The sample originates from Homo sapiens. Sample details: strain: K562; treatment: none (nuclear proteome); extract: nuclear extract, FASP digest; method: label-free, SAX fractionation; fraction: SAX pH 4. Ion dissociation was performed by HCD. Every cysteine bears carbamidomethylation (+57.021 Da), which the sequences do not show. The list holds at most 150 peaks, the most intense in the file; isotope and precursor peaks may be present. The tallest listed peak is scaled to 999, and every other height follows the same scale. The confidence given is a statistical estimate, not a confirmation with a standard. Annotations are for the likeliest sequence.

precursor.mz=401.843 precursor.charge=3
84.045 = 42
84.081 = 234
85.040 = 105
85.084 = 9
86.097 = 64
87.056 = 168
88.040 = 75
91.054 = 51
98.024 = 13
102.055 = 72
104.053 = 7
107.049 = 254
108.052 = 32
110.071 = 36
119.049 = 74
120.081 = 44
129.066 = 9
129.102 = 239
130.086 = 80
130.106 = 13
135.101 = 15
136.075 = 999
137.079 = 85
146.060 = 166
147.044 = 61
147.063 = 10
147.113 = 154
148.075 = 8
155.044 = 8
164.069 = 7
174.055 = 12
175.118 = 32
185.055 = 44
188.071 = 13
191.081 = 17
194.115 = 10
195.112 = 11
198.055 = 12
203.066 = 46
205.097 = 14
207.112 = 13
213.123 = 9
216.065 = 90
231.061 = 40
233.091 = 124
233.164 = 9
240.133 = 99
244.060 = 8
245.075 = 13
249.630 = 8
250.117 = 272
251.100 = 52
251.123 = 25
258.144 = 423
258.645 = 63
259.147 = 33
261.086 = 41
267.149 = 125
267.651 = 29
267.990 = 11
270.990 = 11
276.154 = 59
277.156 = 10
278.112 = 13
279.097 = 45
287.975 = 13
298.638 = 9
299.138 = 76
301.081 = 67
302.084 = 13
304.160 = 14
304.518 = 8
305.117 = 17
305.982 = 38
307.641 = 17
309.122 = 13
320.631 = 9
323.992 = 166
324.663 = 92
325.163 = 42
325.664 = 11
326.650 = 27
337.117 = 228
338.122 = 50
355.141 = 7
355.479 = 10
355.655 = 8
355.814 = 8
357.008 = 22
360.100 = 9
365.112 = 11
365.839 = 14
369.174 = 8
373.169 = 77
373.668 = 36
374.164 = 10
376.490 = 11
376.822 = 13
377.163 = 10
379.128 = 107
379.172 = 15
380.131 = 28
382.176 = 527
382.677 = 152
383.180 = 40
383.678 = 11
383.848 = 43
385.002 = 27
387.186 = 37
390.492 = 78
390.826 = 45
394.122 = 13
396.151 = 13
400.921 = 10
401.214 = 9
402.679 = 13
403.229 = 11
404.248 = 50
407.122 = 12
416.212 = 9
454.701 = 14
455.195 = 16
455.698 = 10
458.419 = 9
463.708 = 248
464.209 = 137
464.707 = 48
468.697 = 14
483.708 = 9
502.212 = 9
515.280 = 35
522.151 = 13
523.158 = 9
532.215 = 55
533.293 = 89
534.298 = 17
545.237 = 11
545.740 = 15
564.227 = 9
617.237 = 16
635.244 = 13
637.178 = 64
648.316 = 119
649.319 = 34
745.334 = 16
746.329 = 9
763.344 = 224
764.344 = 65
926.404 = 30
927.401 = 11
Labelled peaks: y1 = 147.113 | y2 = 276.154 | y3 = 404.248 | y4 = 533.293 | y4^2 = 267.149 | y5 = 648.316 | y5^2 = 324.663 | y6 = 763.344 | y6^2 = 382.176 | y7 = 926.404 | y7^2 = 463.708 | y8^2 = 545.237 | b2 = 278.112 | y1-H2O = 129.102 | y1-NH3 = 130.086 | y2-H2O = 258.144 | y3-NH3^2 = 194.115 | y4-H2O = 515.280 | y6-H2O = 745.334 | y6-H2O^2 = 373.169 | y7-H2O^2 = 454.701 | y7-NH3^2 = 455.195 | b2-NH3 = 261.086 | a1 = 87.056 | a2 = 250.117 | internal-DD-CO = 203.066 | internal-DD = 231.061 | internal-DE = 245.075 | internal-YD-CO = 251.100 | internal-YD = 279.097 | internal-DDE = 360.100 | internal-EKE-H2O = 369.174 | internal-EKE = 387.186 | internal-YDD = 394.122 | internal-DEKE = 502.212 | imm(E-H2O) = 84.045 | imm(K-NH3) = 84.081 | imm(D) = 88.040 | imm(E) = 102.055 | imm(Y) = 136.075 | imm(K-NH3) 13C = 85.084 | y1-H2O 13C = 130.106 | imm(Y) 13C = 137.079 | a2 13C = 251.123 | y2-H2O 13C = 259.147 | y4^2 13C = 267.651 | y2 13C = 277.156 | y5^2 13C = 325.163 | y5^2 13C2 = 325.664 | y6-H2O^2 13C = 373.668 | y6^2 13C = 382.677 | y6^2 13C2 = 383.180 | y6^2 13C3 = 383.678 | y7-NH3^2 13C = 455.698 | y7^2 13C = 464.209 | y7^2 13C2 = 464.707 | y4 13C = 534.298 | y8^2 13C = 545.740 | y5 13C = 649.319 | y6 13C = 764.344 | y7 13C = 927.401
Peptide: NYYDDEKEK 0.99
Mods: none
Chemical formula: C52H74N12O21
Calculated mass: 1202.5091 Da
Explained intensity: 65%
Organism: Homo sapiens
Measured neutral mass: 1202.507 Da